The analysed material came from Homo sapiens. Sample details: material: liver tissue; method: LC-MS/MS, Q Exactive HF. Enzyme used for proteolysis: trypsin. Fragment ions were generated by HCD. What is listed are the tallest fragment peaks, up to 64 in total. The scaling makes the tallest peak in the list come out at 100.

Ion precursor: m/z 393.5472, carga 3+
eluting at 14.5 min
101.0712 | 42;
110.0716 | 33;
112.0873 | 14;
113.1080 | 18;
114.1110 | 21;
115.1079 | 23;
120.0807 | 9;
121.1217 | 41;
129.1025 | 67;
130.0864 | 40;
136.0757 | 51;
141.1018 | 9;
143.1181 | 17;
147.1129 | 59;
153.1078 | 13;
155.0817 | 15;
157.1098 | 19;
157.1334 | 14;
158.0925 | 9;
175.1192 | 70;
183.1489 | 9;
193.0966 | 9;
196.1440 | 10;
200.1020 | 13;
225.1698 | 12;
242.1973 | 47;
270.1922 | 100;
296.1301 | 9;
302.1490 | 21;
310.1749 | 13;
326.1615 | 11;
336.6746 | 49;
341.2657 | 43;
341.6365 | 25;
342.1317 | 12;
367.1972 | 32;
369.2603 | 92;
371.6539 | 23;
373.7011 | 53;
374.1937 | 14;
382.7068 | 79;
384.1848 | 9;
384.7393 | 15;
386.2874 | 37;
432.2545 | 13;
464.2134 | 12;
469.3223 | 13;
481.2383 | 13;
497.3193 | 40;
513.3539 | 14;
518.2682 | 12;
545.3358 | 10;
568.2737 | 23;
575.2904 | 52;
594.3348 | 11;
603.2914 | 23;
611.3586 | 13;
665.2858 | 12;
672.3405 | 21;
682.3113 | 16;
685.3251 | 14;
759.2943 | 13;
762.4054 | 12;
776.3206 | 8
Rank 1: RIVQNSNGYK, firm
Modifications: none | Chemical formula: C50H83N17O16 | Share of listed intensity explained: 45% | Bonds covered: 8 of 9 | Organism: Homo sapiens | Order not shown by the fragments: R1-I2
Matched peaks: 101.0712 [immonium Q], 112.0873 [immonium R-NH3], 129.1025 [y1-H2O], 130.0864 [y1-NH3], 136.0757 [immonium Y], 147.1129 [y1], 242.1973 [a2], 270.1922 [b2], 310.1749 [y2], 341.2657 [a3], 367.1972 [y3], 369.2603 [b3], 464.2134 [y4-NH3], 469.3223 [a4], 481.2383 [y4], 497.3193 [b4], 568.2737 [y5], 594.3348 [b5-NH3], 611.3586 [b5], 665.2858 [y6-NH3], 682.3113 [y6]